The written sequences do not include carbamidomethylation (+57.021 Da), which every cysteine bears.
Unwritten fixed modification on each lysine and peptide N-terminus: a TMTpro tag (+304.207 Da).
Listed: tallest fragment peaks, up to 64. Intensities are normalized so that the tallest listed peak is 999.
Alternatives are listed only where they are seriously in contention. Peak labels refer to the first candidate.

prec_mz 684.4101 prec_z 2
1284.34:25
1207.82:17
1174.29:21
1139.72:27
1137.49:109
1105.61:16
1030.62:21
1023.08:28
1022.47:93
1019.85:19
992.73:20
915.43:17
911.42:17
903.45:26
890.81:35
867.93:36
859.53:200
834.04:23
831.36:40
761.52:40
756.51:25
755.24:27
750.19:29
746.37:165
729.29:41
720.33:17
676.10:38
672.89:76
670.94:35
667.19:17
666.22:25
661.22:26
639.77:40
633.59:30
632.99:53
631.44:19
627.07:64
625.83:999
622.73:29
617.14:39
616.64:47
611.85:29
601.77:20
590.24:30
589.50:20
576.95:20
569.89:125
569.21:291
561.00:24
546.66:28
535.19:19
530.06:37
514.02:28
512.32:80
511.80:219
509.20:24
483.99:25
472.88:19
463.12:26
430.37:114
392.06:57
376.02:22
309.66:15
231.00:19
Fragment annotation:
m/z 231.00: y2+
m/z 376.02: b1+
m/z 509.20: y4+
m/z 746.37: b5+
m/z 859.53: b6+
m/z 1022.47: b7+
m/z 1137.49: b8+
Putative peptide: ATGVLLYDLV (confidence 90%)
Modified residues: only the fixed ones
Molecular formula: C58[13C]7H107N11[15N]2O18
Calculated monoisotopic mass: 1366.8033 Da
Mass error: +1.7 ppm
Backbone bonds with an ion: 5 of 9
Source protein: Glutamine--tRNA ligase (Qars1, Q8BML9)
Residues: 51-60
Observed mass: 1366.806 Da
Termini: one end was not made by the enzyme

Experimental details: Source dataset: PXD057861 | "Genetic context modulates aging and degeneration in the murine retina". Sample species: Mus musculus. The sample: material: retina; mixed conditions: nine mouse strains at 4, 12 and 18 months, both sexes, plus pooled carrier channel. Digestion was done with trypsin. Fragmentation: CID; instrument: Orbitrap Eclipse. Fragment m/z values are accurate only to about 0.5.